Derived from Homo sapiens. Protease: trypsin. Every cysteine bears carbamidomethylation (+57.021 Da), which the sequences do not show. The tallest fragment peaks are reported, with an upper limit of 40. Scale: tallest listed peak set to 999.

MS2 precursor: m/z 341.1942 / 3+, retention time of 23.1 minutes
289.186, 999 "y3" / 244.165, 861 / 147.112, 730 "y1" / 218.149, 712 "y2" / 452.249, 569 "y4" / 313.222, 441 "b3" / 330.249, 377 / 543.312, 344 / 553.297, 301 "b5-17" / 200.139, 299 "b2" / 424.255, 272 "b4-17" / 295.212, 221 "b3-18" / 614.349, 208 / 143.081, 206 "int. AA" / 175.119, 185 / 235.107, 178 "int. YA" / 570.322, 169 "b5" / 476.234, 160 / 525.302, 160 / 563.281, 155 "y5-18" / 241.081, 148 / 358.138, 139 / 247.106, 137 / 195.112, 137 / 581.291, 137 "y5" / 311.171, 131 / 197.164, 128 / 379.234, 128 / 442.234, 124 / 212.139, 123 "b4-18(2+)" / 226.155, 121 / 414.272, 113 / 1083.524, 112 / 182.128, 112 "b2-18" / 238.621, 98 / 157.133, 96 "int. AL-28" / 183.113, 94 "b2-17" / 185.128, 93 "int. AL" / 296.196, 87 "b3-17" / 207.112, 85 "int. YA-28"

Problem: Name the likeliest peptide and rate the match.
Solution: KALQEYAAK [0.99]

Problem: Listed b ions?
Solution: b2, b3 and b5.

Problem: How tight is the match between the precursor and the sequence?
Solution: Theoretical m/z = 341.1941, thus error = +0.4 ppm.

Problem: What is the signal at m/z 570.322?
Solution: Ion b5 is the peak at m/z 570.322: the first 5 residues (KALQE), charge 1+.